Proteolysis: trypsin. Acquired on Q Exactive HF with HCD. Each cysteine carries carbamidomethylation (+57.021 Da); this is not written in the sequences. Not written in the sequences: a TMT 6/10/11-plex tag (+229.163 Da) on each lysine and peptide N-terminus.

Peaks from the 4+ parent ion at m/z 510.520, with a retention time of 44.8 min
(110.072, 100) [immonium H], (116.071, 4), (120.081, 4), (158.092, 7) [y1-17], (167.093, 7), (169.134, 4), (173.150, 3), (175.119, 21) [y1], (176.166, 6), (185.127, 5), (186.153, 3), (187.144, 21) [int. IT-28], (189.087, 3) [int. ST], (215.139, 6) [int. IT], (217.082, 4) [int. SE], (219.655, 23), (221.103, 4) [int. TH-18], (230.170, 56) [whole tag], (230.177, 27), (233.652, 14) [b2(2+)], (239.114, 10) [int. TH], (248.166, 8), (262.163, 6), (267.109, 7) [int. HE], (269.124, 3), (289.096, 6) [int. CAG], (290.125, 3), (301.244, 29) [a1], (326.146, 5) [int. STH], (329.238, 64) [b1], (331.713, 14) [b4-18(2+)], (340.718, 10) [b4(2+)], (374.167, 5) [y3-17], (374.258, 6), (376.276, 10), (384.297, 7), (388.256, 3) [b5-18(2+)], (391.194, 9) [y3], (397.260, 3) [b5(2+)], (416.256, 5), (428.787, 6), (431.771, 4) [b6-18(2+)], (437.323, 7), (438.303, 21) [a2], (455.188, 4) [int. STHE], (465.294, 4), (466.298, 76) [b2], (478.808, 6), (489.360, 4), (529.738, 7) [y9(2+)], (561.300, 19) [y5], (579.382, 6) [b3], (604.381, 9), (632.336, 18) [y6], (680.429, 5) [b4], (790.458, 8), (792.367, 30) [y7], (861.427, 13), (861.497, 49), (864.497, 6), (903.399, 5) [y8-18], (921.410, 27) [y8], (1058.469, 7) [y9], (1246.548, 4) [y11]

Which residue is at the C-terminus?
Arginine, R.

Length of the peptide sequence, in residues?
Residues: 16.

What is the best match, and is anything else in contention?
VHITLSTHECAGLSER - very strong, 99%